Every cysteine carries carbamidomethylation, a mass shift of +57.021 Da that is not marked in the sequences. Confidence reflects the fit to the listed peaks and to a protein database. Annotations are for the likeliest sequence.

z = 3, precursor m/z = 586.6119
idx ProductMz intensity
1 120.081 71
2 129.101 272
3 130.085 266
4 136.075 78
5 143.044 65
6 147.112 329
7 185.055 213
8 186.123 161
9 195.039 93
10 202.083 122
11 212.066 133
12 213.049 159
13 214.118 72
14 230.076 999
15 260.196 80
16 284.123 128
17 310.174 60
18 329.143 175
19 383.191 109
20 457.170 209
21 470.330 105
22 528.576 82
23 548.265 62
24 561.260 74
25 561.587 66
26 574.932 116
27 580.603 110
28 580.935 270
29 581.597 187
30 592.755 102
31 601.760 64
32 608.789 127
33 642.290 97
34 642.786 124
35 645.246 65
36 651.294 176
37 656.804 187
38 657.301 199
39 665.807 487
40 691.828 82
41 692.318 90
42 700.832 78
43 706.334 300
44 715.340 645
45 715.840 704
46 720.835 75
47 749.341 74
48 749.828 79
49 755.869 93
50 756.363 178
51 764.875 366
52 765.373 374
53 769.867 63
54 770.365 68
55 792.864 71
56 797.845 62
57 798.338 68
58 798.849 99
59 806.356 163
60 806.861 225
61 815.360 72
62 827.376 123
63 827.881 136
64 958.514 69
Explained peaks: 147.112 is y1 +K, 260.196 is y2 +L, 470.330 is y4 +PL, 608.789 is y10++, 665.807 is y11++ +N, 715.340 is y12++ +V, 764.875 is y13++ +V, 548.265 is y14+++ +N, 230.076 is b2 +DN, 329.143 is b3 +V, 806.356 is b14++, 129.101 is y1-H2O, 130.085 is y1-NH3, 656.804 is y11-H2O++, 706.334 is y12-H2O++, 755.869 is y13-H2O++, 756.363 is y13-NH3++, 212.066 is b2-H2O, 213.049 is b2-NH3, 797.845 is b14-NH3++, 202.083 is a2, 580.603 is parent-H2O+++, 580.935 is parent-NH3+++, 186.123 is internal NV-CO, 214.118 is internal NV, 120.081 is immonium F, 657.301 is y11-H2O++ 13C, 715.840 is y12++ 13C, 765.373 is y13++ 13C, 806.861 is b14++ 13C
ID: DNVVNAFDSCKPLLK plus a calcium ion in place of two protons (+37.947 Da), site not determined
P(correct): 90%
Protein's organism: Caenorhabditis elegans | Neutral mass: 1756.814 Da

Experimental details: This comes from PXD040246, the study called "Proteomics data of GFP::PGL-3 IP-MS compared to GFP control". Taxonomy: Caenorhabditis elegans. Recorded for this sample: material: embryos; treatment: heat stress (26 °C); extract: GFP-Trap immunoprecipitation. Proteolysis was carried out with trypsin. Peptides were fragmented with HCD and the spectra were recorded on Orbitrap Exploris 480.